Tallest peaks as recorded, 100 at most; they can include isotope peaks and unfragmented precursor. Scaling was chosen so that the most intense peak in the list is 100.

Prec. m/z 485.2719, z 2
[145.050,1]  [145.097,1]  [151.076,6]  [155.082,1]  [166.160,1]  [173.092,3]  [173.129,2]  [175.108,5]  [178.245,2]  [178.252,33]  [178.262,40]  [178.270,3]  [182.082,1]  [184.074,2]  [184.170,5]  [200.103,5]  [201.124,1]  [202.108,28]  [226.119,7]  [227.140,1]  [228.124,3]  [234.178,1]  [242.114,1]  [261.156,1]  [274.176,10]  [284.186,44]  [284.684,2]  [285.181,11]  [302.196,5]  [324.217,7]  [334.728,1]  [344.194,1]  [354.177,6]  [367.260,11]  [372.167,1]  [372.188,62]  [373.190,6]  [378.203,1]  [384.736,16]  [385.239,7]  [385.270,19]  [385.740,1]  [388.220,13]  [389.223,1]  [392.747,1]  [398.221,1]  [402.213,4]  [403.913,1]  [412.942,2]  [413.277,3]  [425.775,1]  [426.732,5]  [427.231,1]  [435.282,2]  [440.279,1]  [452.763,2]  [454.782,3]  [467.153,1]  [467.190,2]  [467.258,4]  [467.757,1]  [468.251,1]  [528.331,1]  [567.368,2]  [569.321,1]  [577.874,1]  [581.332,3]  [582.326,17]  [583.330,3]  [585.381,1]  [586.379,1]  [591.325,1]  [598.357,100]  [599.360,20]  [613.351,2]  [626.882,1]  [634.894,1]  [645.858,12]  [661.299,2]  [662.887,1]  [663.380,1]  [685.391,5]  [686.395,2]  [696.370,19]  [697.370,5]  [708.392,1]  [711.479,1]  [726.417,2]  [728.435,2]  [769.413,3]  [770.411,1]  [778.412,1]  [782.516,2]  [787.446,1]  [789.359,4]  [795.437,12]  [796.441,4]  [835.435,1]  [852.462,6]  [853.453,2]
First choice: ATAQPLNVGV 0.99
Molecular formula: C42H72N12O14 | Cleavages seen: 7 of 9 | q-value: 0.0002 | Protein's organism: Homo sapiens | Precursor neutral mass: 968.529 Da | Order not fixed by the main ion series: A1-T2, P5-L6
Identified fragments: 175.11 [y2+ +GV]; 274.18 [y3+ +V]; 388.22 [y4+ +N]; 598.36 [y6+ +PL]; 726.42 [y7+ +Q]; 173.09 [b2+ +AT]; 372.19 [b4+ +AQ]; 582.33 [b6+ +PL]; 696.37 [b7+ +N]; 795.44 [b8+ +V]; 852.46 [b9+ +G]; 581.33 [y6-NH3+]; 155.08 [b2-H2O+]; 226.12 [b3-H2O+]; 354.18 [b4-H2O+]; 778.41 [b8-NH3+]; 835.44 [b9-NH3+]; 145.10 [a2+]; 344.19 [a4+]; 200.10 [internal AQ]; 373.19 [b4+ M+1]; 389.22 [y4+ M+1]; 583.33 [b6+ M+1]; 599.36 [y6+ M+1]; 697.37 [b7+ M+1]; 796.44 [b8+ M+1]

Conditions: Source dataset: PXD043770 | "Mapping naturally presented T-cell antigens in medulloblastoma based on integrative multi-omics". Taxonomy: Homo sapiens. Recorded for this sample: material: brain tumor tissue; clinical group: medulloblastoma; extract: HLA class I immunoprecipitation (W6/32). The peptides were not produced by a protease digestion step. Measured on Orbitrap Fusion Lumos (CID).